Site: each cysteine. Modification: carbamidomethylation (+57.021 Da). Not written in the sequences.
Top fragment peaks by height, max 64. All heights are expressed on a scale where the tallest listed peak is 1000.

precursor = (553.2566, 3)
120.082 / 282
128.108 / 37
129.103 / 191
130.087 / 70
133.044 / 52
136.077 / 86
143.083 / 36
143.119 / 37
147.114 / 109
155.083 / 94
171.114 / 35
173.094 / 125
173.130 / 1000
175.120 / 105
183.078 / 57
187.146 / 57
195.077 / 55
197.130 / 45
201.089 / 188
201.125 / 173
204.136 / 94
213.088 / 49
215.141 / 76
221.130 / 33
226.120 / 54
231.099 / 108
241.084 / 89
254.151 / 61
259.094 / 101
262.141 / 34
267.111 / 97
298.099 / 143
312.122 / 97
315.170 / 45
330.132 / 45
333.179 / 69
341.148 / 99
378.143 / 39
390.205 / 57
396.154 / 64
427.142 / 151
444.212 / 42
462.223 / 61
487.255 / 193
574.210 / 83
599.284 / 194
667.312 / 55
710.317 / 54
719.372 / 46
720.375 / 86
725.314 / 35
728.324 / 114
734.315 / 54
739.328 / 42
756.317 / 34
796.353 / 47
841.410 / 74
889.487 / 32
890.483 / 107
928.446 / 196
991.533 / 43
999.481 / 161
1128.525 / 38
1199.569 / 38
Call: SLEEAEASLEHEEGK
Est. probability: 99%
Calculated mass: 1656.7479 Da
Error: +0.1 ppm
Explained intensity: 60%
Cleavages seen: 12 of 14
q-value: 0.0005
Observed mass: 1656.748 Da
Cleavage: one end was not made by the enzyme
Stretches of unproven order: S1-L2
Annotated peaks:
129.103 → y(1)-H2O+
130.087 → y(1)-NH3+
147.114 → y(1)+
173.094 → internal-EA-CO
173.130 → a(2)+
183.078 → internal-EA-H2O
201.089 → internal-EA
201.125 → b(2)+
204.136 → y(2)+
231.099 → internal-EE-CO
241.084 → internal-EE-H2O
259.094 → internal-EE
267.111 → internal-EH
312.122 → internal-EEA-H2O
315.170 → y(3)-H2O+
330.132 → internal-EEA
333.179 → y(3)+
378.143 → internal-EHE-H2O
396.154 → internal-EHE
444.212 → y(4)-H2O+
462.223 → y(4)+
599.284 → y(5)+
710.317 → y(6)-H2O+
728.324 → y(6)+
841.410 → y(7)+
928.446 → y(8)+
999.481 → y(9)+
1128.525 → y(10)+
1199.569 → y(11)+

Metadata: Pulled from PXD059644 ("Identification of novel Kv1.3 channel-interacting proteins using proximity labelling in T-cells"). This one is from Homo sapiens. Recorded for this sample: strain: Jurkat clone E6-1; material: cells; medium: RPMI-1640 with 10% FBS. The proteins had been digested by trypsin. Measurements were performed with Q Exactive as the instrument. Fragment peaks have been charge-reduced to 1+ wherever their charge could be determined.